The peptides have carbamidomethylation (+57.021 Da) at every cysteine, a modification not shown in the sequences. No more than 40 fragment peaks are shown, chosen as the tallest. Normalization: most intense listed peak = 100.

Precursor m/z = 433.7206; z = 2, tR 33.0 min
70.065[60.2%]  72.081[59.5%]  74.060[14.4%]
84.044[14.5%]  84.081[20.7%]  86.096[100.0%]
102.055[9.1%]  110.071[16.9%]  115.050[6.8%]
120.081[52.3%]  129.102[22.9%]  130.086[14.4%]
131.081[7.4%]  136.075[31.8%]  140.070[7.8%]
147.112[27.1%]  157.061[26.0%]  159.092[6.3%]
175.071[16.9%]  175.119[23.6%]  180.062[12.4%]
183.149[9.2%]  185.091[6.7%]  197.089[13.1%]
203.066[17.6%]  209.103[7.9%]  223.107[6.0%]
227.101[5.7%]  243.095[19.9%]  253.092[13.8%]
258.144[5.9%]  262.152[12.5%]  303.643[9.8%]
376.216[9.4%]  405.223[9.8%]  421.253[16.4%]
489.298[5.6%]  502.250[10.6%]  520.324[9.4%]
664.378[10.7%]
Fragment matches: 175.119: y1 | 262.152: y2 | 664.378: y6 | 203.066: b2 | 175.071: a2 | 72.081: imm V | 120.081: imm F
Best hit: SDGVFVSR
ID confidence: 0.90
Mods: none
Molecular formula: C37H59N11O13
Error: -3.2 ppm
Matched intensity: 26%
Source protein: Rho GTPase-activating protein syd-1 (syd-1, Q86NH1)
Observed mass: 865.427 Da

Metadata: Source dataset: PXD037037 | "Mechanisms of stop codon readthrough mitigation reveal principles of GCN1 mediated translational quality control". The study covers Caenorhabditis elegans and Homo sapiens. The peptides come from proteins digested with trypsin. Spectra from Q Exactive HF, fragmentation method HCD.